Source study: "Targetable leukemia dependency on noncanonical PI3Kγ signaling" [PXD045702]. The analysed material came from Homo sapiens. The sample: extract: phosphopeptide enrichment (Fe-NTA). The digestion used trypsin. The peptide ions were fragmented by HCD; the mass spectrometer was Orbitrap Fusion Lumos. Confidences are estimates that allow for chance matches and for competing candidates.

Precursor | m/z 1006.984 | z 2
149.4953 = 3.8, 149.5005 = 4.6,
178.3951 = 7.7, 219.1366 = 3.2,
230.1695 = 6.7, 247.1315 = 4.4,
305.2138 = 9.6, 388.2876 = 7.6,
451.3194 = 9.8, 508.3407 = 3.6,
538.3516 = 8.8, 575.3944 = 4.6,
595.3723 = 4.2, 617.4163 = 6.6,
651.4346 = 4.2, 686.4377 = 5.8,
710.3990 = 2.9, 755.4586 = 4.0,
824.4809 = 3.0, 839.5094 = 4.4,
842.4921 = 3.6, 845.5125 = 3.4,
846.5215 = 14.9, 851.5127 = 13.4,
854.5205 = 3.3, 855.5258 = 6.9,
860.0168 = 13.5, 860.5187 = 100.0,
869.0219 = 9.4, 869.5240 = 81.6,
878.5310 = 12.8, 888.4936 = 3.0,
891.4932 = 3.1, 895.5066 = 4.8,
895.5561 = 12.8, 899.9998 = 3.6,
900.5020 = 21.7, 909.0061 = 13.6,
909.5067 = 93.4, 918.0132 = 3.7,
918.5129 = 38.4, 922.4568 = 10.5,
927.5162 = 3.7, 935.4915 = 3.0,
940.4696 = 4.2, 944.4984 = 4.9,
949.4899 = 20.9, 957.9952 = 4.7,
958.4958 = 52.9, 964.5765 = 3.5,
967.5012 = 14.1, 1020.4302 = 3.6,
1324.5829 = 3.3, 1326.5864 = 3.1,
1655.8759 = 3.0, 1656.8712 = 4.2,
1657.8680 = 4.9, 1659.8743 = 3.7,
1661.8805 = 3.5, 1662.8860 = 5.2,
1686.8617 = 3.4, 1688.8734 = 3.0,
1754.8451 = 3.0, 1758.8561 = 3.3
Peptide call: (+304.21)-RRS(+79.97)S(+79.97)S(+79.97)PFLSK(+304.21)
Match probability: 0.90
Modified residues: a TMTpro tag on the N-terminus, phosphorylation on S3, phosphorylation on S4, phosphorylation on S5 and a TMTpro tag on K10; Formula: C66[13C]14H138N19[15N]4O30P3; Calculated mass: 2011.9544 Da; Observed mass: 2011.953 Da
Fragment ions: 451.3194 (y1), 538.3516 (y2), 651.4346 (y3), 895.5561 (y5), 617.4163 (b2), 878.5310 (y5-NH3), 964.5765 (y6-H3PO4), 686.4377 (b3-H3PO4), 1020.4302 (b5-H3PO4), 957.9952 (precursor-H3PO4 2+), 305.2138 (whole tag)